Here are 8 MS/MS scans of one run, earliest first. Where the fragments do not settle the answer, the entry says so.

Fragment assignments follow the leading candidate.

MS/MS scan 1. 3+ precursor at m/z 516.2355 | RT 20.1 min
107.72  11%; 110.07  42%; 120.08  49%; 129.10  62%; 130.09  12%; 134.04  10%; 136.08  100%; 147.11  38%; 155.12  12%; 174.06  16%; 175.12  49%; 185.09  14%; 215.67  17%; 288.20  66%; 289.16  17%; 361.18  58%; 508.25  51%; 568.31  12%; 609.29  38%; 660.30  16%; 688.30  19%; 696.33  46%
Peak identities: immonium H (110.07), immonium F (120.08), immonium Y (136.08), y1+ (175.12), y3+ (361.18), y4+ (508.25), y5+ (609.29), a6+ (660.30), b6+ (688.30), y6+ (696.33)
Possible identities:
1. KHYDGSYSTFGER: 99%
Modifications: none; Molecular formula: C68H95N19O23

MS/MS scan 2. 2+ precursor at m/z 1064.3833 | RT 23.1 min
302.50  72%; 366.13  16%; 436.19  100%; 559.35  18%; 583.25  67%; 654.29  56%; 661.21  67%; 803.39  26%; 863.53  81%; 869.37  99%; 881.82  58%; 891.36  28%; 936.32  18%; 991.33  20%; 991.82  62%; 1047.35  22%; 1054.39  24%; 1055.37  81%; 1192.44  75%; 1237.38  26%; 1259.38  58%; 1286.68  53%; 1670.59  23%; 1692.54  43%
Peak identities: b3+ (366.13), y3+ (436.19), y4+ (583.25), y5+ (654.29), y7+ (869.37), y15++ (881.82), b8+ (936.32), b17++ (991.33), precursor-H2O++ (1055.37), y10+ (1192.44), b11+ (1259.38)
Possible identities:
1. YSDASDC[Carbamidomethyl]HGEDSQAFC[Carbamidomethyl]EK, carrying a sodium ion in place of a proton (+21.982 Da) at an undetermined site: 40%

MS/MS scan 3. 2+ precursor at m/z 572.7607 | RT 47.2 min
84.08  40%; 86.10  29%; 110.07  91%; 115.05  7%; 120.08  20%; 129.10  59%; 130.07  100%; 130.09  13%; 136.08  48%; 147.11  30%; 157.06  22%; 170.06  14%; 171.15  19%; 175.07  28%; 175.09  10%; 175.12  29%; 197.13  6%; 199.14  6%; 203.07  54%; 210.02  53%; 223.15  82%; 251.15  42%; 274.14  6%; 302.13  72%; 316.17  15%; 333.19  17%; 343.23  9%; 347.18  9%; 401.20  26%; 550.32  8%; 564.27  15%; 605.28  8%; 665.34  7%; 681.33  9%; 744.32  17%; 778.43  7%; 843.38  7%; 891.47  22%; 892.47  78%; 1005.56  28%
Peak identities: none made
Possible identities: no reliable match

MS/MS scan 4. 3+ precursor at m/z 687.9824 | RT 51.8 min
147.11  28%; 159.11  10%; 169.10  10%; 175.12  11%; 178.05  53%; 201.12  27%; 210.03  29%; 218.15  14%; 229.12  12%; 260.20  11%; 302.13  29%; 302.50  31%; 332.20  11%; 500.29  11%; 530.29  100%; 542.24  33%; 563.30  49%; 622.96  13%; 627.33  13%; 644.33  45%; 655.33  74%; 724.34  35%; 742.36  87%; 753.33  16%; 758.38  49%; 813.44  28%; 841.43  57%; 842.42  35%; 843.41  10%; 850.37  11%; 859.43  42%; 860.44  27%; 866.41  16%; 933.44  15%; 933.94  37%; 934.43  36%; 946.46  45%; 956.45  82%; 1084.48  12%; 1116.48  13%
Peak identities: y1+ (147.11), y2-NH3+ (201.12), y2+ (218.15), int. SVD (302.13), y5+ (530.29), b4+ (542.24), a5+ (627.33), y6+ (644.33), b5+ (655.33), b6-H2O+ (724.34), b6+ (742.36), y7+ (758.38), b7+ (841.43), y8+ (859.43), y9+ (946.46), b8+ (956.45), b9+ (1116.48)
Possible identities:
1. C[Pyro-carbamidomethyl]REILSVDC[Carbamidomethyl]STNNPSQAK: 70%

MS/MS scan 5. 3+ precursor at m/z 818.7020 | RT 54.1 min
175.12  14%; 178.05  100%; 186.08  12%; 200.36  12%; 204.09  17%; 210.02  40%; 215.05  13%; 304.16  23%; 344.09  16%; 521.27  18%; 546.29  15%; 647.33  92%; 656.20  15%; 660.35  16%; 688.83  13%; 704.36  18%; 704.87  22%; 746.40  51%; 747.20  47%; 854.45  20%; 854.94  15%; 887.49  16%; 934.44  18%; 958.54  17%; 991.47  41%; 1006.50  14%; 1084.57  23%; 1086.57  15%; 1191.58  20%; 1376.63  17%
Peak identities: y1+ (175.12), b2+ (215.05), y2+ (304.16), b3+ (344.09), y4+ (546.29), y5+ (647.33), y11++ (660.35), y6+ (746.40), b6+ (747.20), y14++ (854.45), y16++ (991.47), y10+ (1191.58)
Possible identities:
1. C[Pyro-carbamidomethyl]AEENC[Carbamidomethyl]FIQKSDDKVTLEER: 75%

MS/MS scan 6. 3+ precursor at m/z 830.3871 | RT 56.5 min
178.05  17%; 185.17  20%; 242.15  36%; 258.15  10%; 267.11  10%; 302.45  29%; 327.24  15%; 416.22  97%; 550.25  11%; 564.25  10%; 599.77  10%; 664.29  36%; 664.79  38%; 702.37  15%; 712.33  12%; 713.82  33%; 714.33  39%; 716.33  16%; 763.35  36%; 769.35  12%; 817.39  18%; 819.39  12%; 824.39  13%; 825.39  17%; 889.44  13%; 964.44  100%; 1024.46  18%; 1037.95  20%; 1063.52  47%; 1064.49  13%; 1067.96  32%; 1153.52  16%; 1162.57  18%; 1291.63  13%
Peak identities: b3+ (242.15), int. GIS (258.15), y4+ (416.22), b10++ (564.25), b11++ (599.77), b12++ (664.29), b12++ iso1 (664.79), b13++ (713.82), b13++ iso1 (714.33), y7+ (716.33), b14++ (763.35), y8+ (817.39), precursor-H2O+++ (824.39), y9+ (964.44), y18++ (1024.46), y10+ (1063.52), y19++ (1067.96), y11+ (1162.57), y12+ (1291.63)
Possible identities:
1. ALGISPFHEHAEVVFTANDSGPR, carrying a calcium ion in place of two protons (+37.947 Da) at an undetermined site: 90%

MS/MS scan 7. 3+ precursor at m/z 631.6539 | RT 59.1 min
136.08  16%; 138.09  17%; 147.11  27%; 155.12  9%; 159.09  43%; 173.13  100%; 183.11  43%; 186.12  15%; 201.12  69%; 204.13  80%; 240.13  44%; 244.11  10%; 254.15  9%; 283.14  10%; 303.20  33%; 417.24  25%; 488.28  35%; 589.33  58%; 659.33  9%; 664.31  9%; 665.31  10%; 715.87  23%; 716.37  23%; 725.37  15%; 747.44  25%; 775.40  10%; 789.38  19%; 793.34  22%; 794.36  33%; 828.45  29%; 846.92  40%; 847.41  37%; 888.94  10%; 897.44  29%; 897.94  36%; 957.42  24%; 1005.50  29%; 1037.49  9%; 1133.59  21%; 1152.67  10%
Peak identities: y1+ (147.11), immonium W (159.09), a2+ (173.13), b2-H2O+ (183.11), y2-H2O+ (186.12), b2+ (201.12), y2+ (204.13), b3-H2O+ (240.13), y3+ (303.20), y4+ (417.24), y5+ (488.28), y6+ (589.33), y15++ (846.92), y16++ (897.44), y16++ iso1 (897.94), y9+ (1005.50), y10+ (1133.59)
Possible identities:
1. VTGW[Dioxidation]GNLKETWTANVGK: 30%
2. VTGWGNLKETW[Dioxidation]TANVGK: 10%

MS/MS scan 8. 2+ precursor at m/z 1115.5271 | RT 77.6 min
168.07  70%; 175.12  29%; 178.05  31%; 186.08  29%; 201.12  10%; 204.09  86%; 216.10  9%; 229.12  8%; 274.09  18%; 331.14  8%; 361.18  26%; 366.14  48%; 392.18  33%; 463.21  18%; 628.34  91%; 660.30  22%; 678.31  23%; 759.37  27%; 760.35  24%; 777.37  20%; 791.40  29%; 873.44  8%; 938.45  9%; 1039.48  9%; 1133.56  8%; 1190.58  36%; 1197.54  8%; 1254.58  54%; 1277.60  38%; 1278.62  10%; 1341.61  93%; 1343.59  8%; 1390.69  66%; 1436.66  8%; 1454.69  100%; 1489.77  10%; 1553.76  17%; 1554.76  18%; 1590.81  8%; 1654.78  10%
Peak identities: y1+ (175.12), a2+ (201.12), int. GGT (216.10), b2+ (229.12), y3+ (361.18), b3+ (392.18), b4+ (463.21), y6+ (628.34), y7+ (791.40)
Possible identities:
1. DLYANN[Deamidated]VLSGGTTMYPGIADR selected as M+1: 40%
2. DLYAN[Deamidated]NVLSGGTTMYPGIADR selected as M+1: 30%

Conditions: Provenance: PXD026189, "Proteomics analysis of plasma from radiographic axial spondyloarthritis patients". Species of origin: Homo sapiens. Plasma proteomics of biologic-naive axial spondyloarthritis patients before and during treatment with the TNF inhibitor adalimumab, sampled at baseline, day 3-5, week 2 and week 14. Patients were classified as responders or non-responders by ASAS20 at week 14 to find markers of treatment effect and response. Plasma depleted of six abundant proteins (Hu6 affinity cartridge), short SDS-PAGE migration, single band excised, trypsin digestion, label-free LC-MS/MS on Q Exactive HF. Sample details: material: depleted plasma; treatment: adalimumab; clinical group: axial spondyloarthritis, non-responder. Enzymatic digestion was performed using trypsin. Instrument: Q Exactive HF.